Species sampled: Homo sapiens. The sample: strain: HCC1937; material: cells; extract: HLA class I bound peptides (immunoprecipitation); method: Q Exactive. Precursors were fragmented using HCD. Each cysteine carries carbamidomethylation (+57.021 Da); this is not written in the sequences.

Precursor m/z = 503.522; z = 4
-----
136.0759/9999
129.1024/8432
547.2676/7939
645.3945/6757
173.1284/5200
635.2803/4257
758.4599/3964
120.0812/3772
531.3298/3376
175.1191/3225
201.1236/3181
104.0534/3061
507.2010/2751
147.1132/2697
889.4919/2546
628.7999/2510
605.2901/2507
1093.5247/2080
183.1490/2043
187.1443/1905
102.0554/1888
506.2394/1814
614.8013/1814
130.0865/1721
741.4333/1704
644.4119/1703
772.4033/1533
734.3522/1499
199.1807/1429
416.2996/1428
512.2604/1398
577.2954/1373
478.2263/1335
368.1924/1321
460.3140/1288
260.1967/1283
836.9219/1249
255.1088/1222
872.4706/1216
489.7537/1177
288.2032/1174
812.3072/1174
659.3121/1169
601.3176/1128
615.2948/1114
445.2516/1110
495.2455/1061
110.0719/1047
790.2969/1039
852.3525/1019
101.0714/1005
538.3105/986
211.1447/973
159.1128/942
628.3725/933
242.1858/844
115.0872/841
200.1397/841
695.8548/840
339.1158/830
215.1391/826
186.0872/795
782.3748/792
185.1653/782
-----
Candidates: {"PIKPNAGEESVMNLDKLR": 0.99}
Molecular formula: C86H147N25O28S | Matched intensity: 25% | Bonds covered: 11 of 17 | Protein: Succinate dehydrogenase [ubiquinone] flavoprotein subunit, mitochondrial (SDHA, P31040) | Order not fixed by the main ion series: P1-I2, P4-A6, G7-S10
Annotation:
102.06 imm(E)
104.05 imm(M)
175.12 y1
183.15 a2
200.14 y3-NH3^2
211.14 b2
288.20 y2
416.30 y3
445.25 y7^2
512.26 b10^2
531.33 y4
644.41 y5
695.85 y12^2
741.43 y6-NH3
758.46 y6
836.92 y15^2
872.47 y7-NH3
889.49 y7